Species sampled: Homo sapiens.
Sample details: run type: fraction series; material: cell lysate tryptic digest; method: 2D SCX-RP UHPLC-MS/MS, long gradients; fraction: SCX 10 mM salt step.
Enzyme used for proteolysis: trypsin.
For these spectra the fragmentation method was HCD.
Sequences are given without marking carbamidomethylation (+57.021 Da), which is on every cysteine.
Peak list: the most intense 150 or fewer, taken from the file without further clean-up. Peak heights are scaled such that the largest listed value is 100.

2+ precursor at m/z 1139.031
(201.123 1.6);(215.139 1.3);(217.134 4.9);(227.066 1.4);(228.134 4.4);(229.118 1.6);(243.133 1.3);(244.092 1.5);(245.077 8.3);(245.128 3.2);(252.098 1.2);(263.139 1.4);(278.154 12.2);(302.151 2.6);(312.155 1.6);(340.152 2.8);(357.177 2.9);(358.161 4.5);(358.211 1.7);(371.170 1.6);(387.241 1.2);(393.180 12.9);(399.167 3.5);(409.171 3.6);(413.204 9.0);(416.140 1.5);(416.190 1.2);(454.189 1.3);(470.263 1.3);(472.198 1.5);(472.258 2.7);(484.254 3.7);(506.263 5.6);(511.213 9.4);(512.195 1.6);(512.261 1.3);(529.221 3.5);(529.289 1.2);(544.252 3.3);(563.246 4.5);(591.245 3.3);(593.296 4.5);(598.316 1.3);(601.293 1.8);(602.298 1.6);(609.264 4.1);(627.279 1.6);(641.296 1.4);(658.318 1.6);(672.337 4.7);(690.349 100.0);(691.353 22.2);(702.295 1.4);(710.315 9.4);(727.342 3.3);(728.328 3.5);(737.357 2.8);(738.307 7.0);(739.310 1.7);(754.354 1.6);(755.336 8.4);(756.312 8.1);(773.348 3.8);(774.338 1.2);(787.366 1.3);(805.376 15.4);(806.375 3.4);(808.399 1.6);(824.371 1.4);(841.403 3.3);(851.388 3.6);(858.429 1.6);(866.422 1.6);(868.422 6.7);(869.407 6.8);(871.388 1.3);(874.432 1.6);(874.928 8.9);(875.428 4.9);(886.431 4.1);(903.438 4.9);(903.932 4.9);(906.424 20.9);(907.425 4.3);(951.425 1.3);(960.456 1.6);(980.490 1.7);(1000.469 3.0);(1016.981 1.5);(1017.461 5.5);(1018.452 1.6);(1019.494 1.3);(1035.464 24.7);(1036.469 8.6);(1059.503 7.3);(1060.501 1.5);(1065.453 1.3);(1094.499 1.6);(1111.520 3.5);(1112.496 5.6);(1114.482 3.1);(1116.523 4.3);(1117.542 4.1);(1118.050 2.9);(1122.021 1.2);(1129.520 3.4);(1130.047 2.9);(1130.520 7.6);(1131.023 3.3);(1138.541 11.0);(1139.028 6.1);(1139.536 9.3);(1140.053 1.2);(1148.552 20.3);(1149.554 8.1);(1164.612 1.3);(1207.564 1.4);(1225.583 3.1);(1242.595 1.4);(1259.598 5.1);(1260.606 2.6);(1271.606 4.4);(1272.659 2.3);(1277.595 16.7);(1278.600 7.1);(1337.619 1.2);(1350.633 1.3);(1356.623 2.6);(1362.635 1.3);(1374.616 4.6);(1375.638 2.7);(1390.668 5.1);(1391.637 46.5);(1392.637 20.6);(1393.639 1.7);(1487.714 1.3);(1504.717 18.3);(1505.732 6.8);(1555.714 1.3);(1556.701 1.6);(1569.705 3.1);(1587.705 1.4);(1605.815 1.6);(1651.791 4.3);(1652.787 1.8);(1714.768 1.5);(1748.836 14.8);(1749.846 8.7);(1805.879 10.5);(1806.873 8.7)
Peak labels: 201.123 = internal-SL, 215.139 = internal-Q(deam)L-28, 217.134 = internal-PF-28, 227.066 = b2-18, 228.134 = internal-LN, 229.118 = internal-DL, 243.133 = internal-Q(deam)L, 244.092 = internal-NQ(deam), 245.077 = b2, 245.128 = internal-PF, 278.154 = y2, 302.151 = internal-GPF, 340.152 = b3-18, 357.177 = internal-LNQ(deam), 358.161 = b3, 358.211 = internal-PFL, 393.180 = y3, 413.204 = internal-DPSL, 416.190 = internal-NGPF, 454.189 = b4-18, 470.263 = internal-LNQ(deam)L, 472.198 = b4, 472.258 = internal-PFLN, 506.263 = y4, 511.213 = b5-18, 512.195 = b5-17, 529.221 = b5, 593.296 = y5, 672.337 = y6-18, 690.349 = y6, 691.353 = y6 13C, 755.336 = b7-18, 756.312 = b7-17, 773.348 = b7, 787.366 = y7-18, 805.376 = y7, 806.375 = y7 13C, 866.422 = y15-17^2, 868.422 = b8-18, 869.407 = b8-17, 874.928 = y15^2, 875.428 = y15^2 13C, 886.431 = b8, 903.438 = y16^2, 903.932 = y16^2 13C, 906.424 = y8, 907.425 = y8 13C, 960.456 = y17^2, 1000.469 = b9, 1017.461 = y9-18, 1018.452 = y9-17, 1035.464 = y9, 1036.469 = y9 13C, 1111.520 = b10-18, 1112.496 = b10-17, 1129.520 = b10, 1130.520 = precursor-17^2, 1131.023 = precursor-17^2 13C, 1139.028 = precursor^2, 1139.536 = precursor^2 13C, 1148.552 = y10, 1149.554 = y10 13C, 1225.583 = b11-17, 1242.595 = b11, 1259.598 = y11-18, 1260.606 = y11-18 13C, 1277.595 = y11, 1278.600 = y11 13C, 1374.616 = y12-17, 1391.637 = y12, 1392.637 = y12 13C, 1393.639 = y12 13C2, 1504.717 = y13, 1505.732 = y13 13C, 1569.705 = b14-18, 1587.705 = b14, 1651.791 = y14, 1652.787 = y14 13C, 1748.836 = y15, 1749.846 = y15 13C, 1805.879 = y16, 1806.873 = y16 13C
Match: EDLNGPFLNQ(deam)LETDPSLDMK
Assignment confidence: very high, 99%
Next best: -
Share of listed intensity explained: 79%; Cleavages seen: 17 of 19; From protein: Serine/arginine repetitive matrix protein 2 (SRRM2, Q9UQ35); Protein positions: 1353-1372; Organism: Homo sapiens; Measured neutral mass: 2276.047 Da; Residues whose order the peaks leave open: E1-D2, M19-K20